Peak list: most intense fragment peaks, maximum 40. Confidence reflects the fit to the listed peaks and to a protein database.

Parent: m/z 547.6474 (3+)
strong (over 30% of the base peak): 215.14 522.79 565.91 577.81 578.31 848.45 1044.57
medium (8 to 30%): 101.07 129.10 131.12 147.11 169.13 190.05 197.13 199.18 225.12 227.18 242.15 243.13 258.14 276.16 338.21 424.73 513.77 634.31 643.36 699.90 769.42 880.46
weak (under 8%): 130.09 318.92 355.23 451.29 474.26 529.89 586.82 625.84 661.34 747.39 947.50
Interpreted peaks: imm Q at 101.07, y_1-H2O at 129.10, y_1-NH3 at 130.09, y_1 at 147.11, int(PV-CO) at 169.13, int(PV) at 197.13, int(LL-CO) at 199.18, a_2 at 215.14, b_2-H2O at 225.12, int(LL) at 227.18, int(LQ) at 242.15, b_2 at 243.13, y_2-H2O at 258.14, y_2 at 276.16, b_3-H2O at 338.21, int(LLQ) at 355.23, y_7²⁺ at 424.73, b_4-H2O at 451.29, y_8²⁺ at 474.26, y_9²⁺ at 522.79, y_10-H2O²⁺ at 577.81, y_10-NH3²⁺ at 578.31, y_10²⁺ at 586.82, y_5 at 634.31, y_11²⁺ at 643.36, y_12²⁺ at 699.90, y_6 at 747.39, y_7 at 848.45, y_9 at 1044.57
Peptide matches:
#1 ELLLQPVTISRN[+0.9840]EK	0.99
Elemental formula: C72H125N19O24; Monoisotopic mass: 1639.9145 Da; Precursor mass error: +3.6 ppm; Bonds covered: 10 of 13; From protein: Actin-related protein 2/3 complex subunit 4 (ARPC4, P59998); Taxon: Homo sapiens; Measured neutral mass: 1639.920 Da; Residues whose order the peaks leave open: E1-L2, S10-N12

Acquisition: The sample was taken from Homo sapiens. Sample conditions: material: colorectal tissue, microdissected cells (FFPE); clinical group: adenoma. The digesting enzyme was trypsin. Acquired with HCD fragmentation.